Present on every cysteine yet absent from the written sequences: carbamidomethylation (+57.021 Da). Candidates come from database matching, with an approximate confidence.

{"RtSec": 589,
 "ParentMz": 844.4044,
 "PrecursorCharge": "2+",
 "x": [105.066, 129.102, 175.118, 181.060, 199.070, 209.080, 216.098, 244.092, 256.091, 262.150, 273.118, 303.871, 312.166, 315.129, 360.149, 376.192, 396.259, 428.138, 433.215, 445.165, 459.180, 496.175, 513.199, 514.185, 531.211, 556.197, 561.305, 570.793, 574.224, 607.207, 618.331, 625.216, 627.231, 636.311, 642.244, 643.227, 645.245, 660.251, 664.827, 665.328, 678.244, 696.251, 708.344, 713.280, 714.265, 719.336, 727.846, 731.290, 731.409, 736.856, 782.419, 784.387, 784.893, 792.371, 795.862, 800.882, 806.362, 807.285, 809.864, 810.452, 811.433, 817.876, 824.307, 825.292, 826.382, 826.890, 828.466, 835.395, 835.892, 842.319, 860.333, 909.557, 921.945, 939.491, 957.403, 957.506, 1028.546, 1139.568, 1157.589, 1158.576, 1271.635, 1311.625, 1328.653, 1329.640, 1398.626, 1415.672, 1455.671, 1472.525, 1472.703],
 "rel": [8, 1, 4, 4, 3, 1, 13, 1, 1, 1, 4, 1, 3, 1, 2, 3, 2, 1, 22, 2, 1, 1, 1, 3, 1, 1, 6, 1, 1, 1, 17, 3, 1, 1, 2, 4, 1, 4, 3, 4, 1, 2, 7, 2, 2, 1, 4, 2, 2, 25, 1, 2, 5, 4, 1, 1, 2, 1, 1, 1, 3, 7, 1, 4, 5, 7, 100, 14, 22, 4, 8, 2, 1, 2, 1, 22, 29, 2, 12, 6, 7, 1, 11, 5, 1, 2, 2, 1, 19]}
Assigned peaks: {"175.118": "y1+", "199.070": "b2-NH3+", "216.098": "b2+", "244.092": "int NE", "256.091": "b3-NH3+", "262.150": "y2+", "273.118": "b3+", "315.129": "int NEA", "360.149": "b4+", "376.192": "y3+", "396.259": "int PLGK", "433.215": "y4+", "513.199": "b6-H2O+", "514.185": "b6-NH3+", "531.211": "b6+", "561.305": "y5+", "570.793": "y11-NH3++", "618.331": "y6+", "636.311": "y12++", "642.244": "b7-H2O+", "643.227": "b7-NH3+", "660.251": "b7+", "664.827": "y13++", "665.328": "y13++ isotope", "708.344": "y14++", "713.280": "b8-H2O+", "714.265": "b8-NH3+", "727.846": "y15-H2O++", "731.290": "b8+", "731.409": "y7+", "736.856": "y15++", "792.371": "y16-NH3++", "800.882": "y16++", "810.452": "y8-H2O+", "811.433": "y8-NH3+", "828.466": "y8+", "835.395": "p-H2O++", "835.892": "p-NH3++", "842.319": "b9-H2O+", "860.333": "b9+", "939.491": "y9-H2O+", "957.506": "y9+", "1028.546": "y10+", "1139.568": "y11-H2O+", "1157.589": "y11+", "1271.635": "y12+", "1311.625": "y13-NH3+", "1328.653": "y13+", "1415.672": "y14+", "1455.671": "y15-NH3+", "1472.703": "y15+"}
Candidates:
  SQGSGNEAEPLGKGNSR: 99%
Mods: none
Calculated mass: 1686.7921 Da
Precursor mass error: +1.2 ppm
Explained intensity: 82%
Bond coverage: 16 of 16
Protein: SPATS2-like protein (SPATS2L, Q9NUQ6)
Protein positions: 452-468
Organism: Homo sapiens
Observed mass: 1686.794 Da

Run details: The analysed material came from Homo sapiens. The sample: material: right atrium biopsy; clinical group: mitral valve regurgitation; fraction: 6. Cleavage enzyme: trypsin. Fragmentation: HCD; instrument: Q Exactive.